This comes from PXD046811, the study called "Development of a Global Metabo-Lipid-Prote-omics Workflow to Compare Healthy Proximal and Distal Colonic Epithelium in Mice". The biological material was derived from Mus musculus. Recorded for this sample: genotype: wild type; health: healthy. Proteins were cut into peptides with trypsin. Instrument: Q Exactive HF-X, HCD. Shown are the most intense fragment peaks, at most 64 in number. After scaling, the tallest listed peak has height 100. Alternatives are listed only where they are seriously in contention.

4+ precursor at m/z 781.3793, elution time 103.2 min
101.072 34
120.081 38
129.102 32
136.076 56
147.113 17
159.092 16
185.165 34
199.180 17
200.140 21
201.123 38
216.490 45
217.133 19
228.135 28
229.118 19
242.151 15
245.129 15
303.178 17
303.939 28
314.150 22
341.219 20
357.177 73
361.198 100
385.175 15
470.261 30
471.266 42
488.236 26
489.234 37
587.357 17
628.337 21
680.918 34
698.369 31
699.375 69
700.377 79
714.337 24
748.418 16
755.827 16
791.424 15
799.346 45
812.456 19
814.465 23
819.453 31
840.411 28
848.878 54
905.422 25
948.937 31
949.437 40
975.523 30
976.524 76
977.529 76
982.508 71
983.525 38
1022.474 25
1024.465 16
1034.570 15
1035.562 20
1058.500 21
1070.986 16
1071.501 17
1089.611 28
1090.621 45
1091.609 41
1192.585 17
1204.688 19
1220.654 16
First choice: VIQNHLNYPFSIVSYADHFYHTDWR
Estimated confidence: 99%
Mods: none
Molecular formula: C147H200N38O39
Mass error: +1.5 ppm
Share of listed intensity explained: 34%
Bond coverage: 12 of 24
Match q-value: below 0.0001
Ion assignments:
* 361.198 = y2
* 714.337 = y5
* 1024.465 = y7
* 755.827 = y11++
* 799.346 = y12++
* 848.878 = y13++
* 905.422 = y14++
* 948.937 = y15++
* 1022.474 = y16++
* 1070.986 = y17++
* 341.219 = b3
* 819.453 = b7
* 982.508 = b8
* 185.165 = a2
* 101.072 = immonium Q
* 120.081 = immonium F
* 136.076 = immonium Y
* 159.092 = immonium W
* 949.437 = y15++ isotope